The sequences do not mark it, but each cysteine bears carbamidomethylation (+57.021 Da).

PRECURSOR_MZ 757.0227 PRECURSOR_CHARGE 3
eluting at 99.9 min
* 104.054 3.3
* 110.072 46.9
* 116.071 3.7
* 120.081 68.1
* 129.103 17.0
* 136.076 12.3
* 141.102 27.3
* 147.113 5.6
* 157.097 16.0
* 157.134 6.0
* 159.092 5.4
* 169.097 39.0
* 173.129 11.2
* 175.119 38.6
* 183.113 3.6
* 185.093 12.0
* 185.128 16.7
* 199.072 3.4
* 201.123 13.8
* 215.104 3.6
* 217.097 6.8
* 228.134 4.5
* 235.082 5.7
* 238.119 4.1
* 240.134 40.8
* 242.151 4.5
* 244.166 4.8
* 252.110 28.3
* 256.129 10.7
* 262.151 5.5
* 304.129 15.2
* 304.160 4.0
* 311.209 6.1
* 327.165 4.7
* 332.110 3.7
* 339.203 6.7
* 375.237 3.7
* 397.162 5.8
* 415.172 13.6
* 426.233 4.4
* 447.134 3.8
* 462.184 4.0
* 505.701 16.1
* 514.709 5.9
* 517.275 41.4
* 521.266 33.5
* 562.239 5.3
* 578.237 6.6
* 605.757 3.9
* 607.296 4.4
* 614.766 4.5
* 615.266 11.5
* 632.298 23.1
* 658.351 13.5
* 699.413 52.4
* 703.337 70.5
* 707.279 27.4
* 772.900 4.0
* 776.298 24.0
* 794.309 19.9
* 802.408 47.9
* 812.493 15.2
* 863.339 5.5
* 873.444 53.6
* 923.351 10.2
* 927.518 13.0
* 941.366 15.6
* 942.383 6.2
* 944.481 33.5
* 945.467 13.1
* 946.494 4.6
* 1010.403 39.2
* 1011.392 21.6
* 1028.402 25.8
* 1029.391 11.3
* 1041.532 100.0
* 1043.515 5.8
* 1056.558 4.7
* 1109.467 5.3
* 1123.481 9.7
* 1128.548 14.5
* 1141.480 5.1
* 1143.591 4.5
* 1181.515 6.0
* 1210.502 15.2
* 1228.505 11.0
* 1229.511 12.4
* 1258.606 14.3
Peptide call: HNYYESFSLSPAAVADNVER
Reliability: 0.99
Other contenders: none
Modified residues: none
Chemical formula: C100H145N27O34
Theoretical neutral mass: 2268.0447 Da
Precursor mass error: +0.7 ppm
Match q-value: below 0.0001
Neutral mass: 2268.046 Da
Peak identities:
110.072: imm H
120.081: imm F
136.076: imm Y
141.102: internal-PA-28
157.097: internal-SP-28
169.097: internal-PA
173.129: internal-SL-28
175.119: y1
183.113: internal-SL-18
185.093: internal-SP
201.123: internal-SL
235.082: b2-17
238.119: internal-SPA-18
240.134: internal-PAA
242.151: internal-AAV
252.110: b2
256.129: internal-SPA
304.160: y2
327.165: internal-SPAA
339.203: internal-PAAV
397.162: b3-18
415.172: b3
462.184: b7-18^2
505.701: b8-18^2
514.709: b8^2
517.275: y4
521.266: y10^2
562.239: b9-18^2
578.237: b4
605.757: b10-18^2
614.766: b10^2
615.266: y5-17
632.298: y5
703.337: y6
707.279: b5
772.900: y15-18^2
776.298: b6-18
794.309: b6
802.408: y7
873.444: y8
941.366: b7
944.481: y9
1010.403: b8-18
1011.392: b8-17
1028.402: b8
1041.532: y10
1123.481: b9-18
1128.548: y11
1141.480: b9
1210.502: b10-18
1228.505: b10
1229.511: b10 13C

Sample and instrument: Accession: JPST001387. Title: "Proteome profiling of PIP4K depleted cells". The sample was prepared from Homo sapiens. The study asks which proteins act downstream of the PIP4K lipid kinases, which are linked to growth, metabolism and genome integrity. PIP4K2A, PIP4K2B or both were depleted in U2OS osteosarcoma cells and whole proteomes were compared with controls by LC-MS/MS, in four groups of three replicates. Sample details: strain: U2OS; material: cells. The protease used was trypsin. Data acquired on Q Exactive.